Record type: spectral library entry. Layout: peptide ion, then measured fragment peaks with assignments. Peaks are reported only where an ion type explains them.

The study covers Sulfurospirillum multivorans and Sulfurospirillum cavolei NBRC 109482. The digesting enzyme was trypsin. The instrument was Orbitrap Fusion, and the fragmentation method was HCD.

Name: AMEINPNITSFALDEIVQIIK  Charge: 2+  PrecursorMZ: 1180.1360
129.102	10	y1-H2O
147.113	7	y1
175.090	25	a2
197.128	9	internal IT-H2O
200.139	8	internal IN-CO
203.085	52	b2
212.103	42	internal NP
215.139	9	internal IT
228.134	7	internal IN
243.134	7	internal EI
260.197	10	y2
261.090	11	internal ME
325.187	20	internal INP
326.146	11	internal NPN
332.127	100	b3
339.167	11	internal EIN-H2O
357.177	12	internal EIN
358.160	6	internal LDE
373.281	11	y3
417.217	13	a4
426.235	13	internal PNIT
439.229	19	internal INPN
445.212	25	b4
501.339	19	y4
542.229	7	b5-NH3
559.256	22	b5
600.408	20	y5
656.310	7	b6
713.493	11	y6
753.325	11	b7-NH3
842.535	14	y7
866.407	17	b8-NH3
883.435	17	b8
892.498	9	y16-NH3 2+
901.011	12	y16 2+
901.510	23	y16 2+ iso1
949.523	6	y17-NH3 2+
957.563	25	y8
958.033	9	y17 2+
984.483	8	b9
1070.644	21	y9
1141.682	29	y10
1288.753	25	y11
1375.783	34	y12
1476.832	52	y13
1589.923	8	y14
1801.010	44	y16
Estimated probability: 0.99

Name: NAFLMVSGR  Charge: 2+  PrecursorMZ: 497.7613
158.093	60	a2
169.061	2	b2-NH3
175.119	8	y1
186.088	38	b2
187.108	2	internal VS
191.118	4	internal AF-CO
215.114	2	y2-NH3
217.137	2	internal LM-CO
219.113	4	internal AF
232.141	4	y2
233.165	12	internal FL-CO
245.132	4	internal LM
261.160	8	internal FL
302.146	7	y3-NH3
305.161	4	a3
315.145	7	b3-H2O
316.129	10	b3-NH3
319.173	16	y3
332.197	2	internal AFL
333.156	52	b3
392.201	3	internal FLM
401.215	4	y4-NH3
418.241	38	y4
429.214	2	b4-NH3
446.241	3	b4
531.272	1	y5-H2O
532.256	3	y5-NH3
549.282	98	y5
645.339	2	y6-NH3
662.367	100	y6
809.435	89	y7
880.473	5	y8
Estimated probability: 0.99

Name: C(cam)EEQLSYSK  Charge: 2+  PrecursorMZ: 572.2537
129.102	25	y1-H2O
130.086	12	y1-NH3
133.043	49	a1
136.076	13	imm Y
147.113	28	y1
216.135	12	y2-H2O
234.145	62	y2
240.098	8	internal EQ-H2O
258.109	10	internal EQ
262.086	85	a2
272.070	9	b2-H2O
290.081	71	b2
397.209	38	y3
401.113	7	b3-H2O
419.124	34	b3
484.241	79	y4
529.172	7	b4-H2O
547.183	16	b4
563.249	32	p-H2O 2+
597.326	52	y5
707.375	10	y6-H2O
708.357	21	y6-NH3
725.385	33	y6
836.417	24	y7-H2O
854.428	100	y7
965.460	11	y8-H2O
983.471	24	y8
Estimated probability: 0.99